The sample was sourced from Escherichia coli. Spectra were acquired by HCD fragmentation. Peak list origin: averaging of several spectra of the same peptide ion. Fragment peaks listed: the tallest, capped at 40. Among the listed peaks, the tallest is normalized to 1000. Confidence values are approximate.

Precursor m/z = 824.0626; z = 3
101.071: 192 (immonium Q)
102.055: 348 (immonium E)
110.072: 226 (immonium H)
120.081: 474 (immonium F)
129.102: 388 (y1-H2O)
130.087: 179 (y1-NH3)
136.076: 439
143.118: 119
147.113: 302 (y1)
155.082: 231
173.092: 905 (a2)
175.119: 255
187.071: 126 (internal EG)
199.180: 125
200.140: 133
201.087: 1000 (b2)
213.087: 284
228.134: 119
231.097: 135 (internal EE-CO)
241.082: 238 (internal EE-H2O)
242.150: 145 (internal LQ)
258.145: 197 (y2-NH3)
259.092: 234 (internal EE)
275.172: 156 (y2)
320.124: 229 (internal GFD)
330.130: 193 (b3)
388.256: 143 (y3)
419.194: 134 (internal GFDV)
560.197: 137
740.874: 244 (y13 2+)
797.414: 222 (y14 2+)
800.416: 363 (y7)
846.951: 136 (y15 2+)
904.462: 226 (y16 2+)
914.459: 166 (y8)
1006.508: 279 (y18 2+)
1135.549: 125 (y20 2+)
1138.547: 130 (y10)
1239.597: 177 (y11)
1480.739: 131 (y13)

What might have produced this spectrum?
AEEEGFDVILQTSHNPAEDLQK
Chance of being right: 0.99

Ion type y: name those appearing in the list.
y1, y2, y3, y7, y8, y10, y11, y13, y14, y15, y16, y18 and y20.

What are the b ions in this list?
b2 and b3.

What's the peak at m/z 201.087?
m/z 201.087 is due to b2, that is, the first 2 residues (AE), charge 1+.

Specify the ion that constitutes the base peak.
m/z 201.087 corresponds to b2, i.e. the first 2 residues (AE), charge 1+.